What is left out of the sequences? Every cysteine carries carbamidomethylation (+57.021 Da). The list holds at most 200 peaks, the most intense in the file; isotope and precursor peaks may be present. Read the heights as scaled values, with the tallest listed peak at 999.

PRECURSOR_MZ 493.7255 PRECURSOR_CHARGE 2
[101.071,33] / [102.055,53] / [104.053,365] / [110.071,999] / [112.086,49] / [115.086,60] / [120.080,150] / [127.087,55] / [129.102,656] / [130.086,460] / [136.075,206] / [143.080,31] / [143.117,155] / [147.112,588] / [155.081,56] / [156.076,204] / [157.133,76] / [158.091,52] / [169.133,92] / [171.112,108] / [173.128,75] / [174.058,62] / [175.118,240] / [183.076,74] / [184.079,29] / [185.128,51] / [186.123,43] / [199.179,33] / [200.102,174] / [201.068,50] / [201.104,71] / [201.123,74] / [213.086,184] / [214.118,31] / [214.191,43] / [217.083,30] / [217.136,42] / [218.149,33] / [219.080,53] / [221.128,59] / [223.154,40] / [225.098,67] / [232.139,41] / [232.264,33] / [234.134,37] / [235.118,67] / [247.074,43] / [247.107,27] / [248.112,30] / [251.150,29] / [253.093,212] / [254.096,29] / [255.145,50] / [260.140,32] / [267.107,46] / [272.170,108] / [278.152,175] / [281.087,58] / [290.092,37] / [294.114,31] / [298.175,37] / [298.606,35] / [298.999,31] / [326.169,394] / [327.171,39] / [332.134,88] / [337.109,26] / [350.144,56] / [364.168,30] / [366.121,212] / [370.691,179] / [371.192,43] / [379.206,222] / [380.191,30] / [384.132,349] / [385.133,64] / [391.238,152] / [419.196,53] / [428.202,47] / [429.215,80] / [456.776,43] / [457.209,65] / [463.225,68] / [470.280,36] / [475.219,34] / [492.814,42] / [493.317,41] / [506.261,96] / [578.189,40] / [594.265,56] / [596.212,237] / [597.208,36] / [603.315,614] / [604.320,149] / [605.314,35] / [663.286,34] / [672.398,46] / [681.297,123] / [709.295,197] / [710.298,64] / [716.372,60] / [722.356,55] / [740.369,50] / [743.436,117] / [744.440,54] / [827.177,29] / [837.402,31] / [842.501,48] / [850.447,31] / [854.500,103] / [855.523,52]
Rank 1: MDHPDLMK (confidence 0.99)
Modified residues: none; Calculated mass: 985.4361 Da; Error: +0.3 ppm; Bond coverage: 7 of 7; Observed mass: 985.436 Da; Stretches of unproven order: none
Interpreted peaks:
147.112	y1
278.152	y2
391.238	y3
506.261	y4
603.315	y5
740.369	y6
370.691	y6(2+)
428.202	y7(2+)
247.074	b2
384.132	b3
596.212	b5
298.606	b5(2+)
709.295	b6
129.102	y1-H2O
130.086	y1-NH3
260.140	y2-H2O
722.356	y6-H2O
419.196	y7-H2O(2+)
366.121	b3-H2O
219.080	a2
681.297	a6
213.086	internal PD
225.098	internal DH-CO
235.118	internal HP
253.093	internal DH
326.169	internal PDL
350.144	internal DHP
457.209	internal PDLM
463.225	internal HPDL
104.053	M immonium
110.071	H immonium
254.096	internal DH+i
327.171	internal PDL+i
371.192	y6(2+)+i
385.133	b3+i
604.320	y5+i
710.298	b6+i

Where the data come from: Protease used: trypsin. These spectra were measured on Q Exactive HF-X.